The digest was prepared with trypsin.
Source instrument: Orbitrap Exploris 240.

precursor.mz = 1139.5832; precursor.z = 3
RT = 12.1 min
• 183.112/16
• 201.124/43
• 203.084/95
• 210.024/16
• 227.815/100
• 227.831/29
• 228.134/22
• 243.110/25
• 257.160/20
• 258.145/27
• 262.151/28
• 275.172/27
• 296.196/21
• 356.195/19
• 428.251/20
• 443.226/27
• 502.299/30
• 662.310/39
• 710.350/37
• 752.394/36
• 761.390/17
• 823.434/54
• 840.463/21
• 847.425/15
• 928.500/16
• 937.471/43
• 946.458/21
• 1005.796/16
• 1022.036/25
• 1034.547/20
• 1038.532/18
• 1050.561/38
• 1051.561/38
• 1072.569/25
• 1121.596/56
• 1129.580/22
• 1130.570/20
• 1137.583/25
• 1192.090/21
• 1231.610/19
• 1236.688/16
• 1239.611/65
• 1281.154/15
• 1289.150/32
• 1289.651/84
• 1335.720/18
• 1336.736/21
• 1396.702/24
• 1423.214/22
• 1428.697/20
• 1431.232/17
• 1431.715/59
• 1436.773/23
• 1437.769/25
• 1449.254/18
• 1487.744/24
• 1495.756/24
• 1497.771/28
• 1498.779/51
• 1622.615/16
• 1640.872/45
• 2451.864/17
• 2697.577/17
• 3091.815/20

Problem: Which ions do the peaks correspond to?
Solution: y2 +QK (275.172) | y4 +NI (502.299) | y6 +SY (752.394) | y7 +A (823.434) | y8 +N (937.471) | y9 +L (1050.561) | y10 +A (1121.596) | y12 +TL (1335.720) | y13 +T (1436.773) | y15 +GF (1640.872) | y17^2 +SK (928.500) | y21^2 (1129.580) | y23^2 +GY (1239.611) | y24^2 +V (1289.150) | y27^2 +GNI (1431.232) | b2 +IS (201.124) | b4 +LN (428.251) | b8 (840.463) | y2-H2O (257.160) | y2-NH3 (258.145) | b2-H2O (183.112) | b3-H2O (296.196) | b7-NH3 (710.350) | int. LNQ (356.195) | int. SLNQ (443.226) | y9+i (1051.561) | y24^2+i (1289.651) | y13+i (1437.769)

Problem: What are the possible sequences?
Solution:
* ISLNQGNIVGYDTGESKGFTTLALNASYNIQK 99%

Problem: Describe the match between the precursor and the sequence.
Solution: The computed m/z is 1139.5826; the error is therefore +0.5 ppm.

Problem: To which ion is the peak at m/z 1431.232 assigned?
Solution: Ion: y27^2. m/z: 1431.232. Corresponds to the last 27 residues (GNIVGYDTGESKGFTTLALNASYNIQK), charge 2+.

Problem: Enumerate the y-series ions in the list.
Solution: y2, y4, y6, y7, y8, y9, y10, y12, y13, y15, y17, y21, y23, y24 and y27.

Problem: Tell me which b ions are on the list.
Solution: b2, b4 and b8.